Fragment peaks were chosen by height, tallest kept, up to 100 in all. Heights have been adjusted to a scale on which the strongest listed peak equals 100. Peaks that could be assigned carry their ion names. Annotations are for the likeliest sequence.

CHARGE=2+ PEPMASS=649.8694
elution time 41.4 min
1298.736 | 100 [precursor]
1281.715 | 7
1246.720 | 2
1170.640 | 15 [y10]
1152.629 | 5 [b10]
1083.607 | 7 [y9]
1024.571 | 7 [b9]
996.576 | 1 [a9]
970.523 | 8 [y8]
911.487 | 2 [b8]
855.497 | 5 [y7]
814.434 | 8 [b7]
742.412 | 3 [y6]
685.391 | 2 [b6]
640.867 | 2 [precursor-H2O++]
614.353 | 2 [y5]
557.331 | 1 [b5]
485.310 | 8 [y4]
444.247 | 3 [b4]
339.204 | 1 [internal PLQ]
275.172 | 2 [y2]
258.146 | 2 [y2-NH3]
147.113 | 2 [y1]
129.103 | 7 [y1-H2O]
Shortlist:
1. KSIDLQEPLQK [99%]
Modified residues: none; Formula: C57H99N15O19; Calculated monoisotopic mass: 1297.7242 Da; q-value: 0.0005; Protein match: Bifunctional UDP-N-acetylglucosamine 2-epimerase/N-acetylmannosamine kinase (GNE, Q9Y223); Location: 375-385; Neutral mass: 1297.724 Da

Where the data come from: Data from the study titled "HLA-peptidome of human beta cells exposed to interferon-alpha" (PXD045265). Sample from Homo sapiens. HLA-I immunoprecipitation with W6/32 antibody, peptides eluted in 10% acetic acid, fractionated by RP-HPLC (odd/even pools), analysed on Ultimate 3000 RSLCnano with Fusion Lumos, C18 column, DDA, label-free. Experimental condition: strain: ECN90 beta-cell line; material: pancreatic beta cells; treatment: interferon-alpha; fraction: odd HPLC fractions pool. Proteolytic digestion was not part of the sample preparation.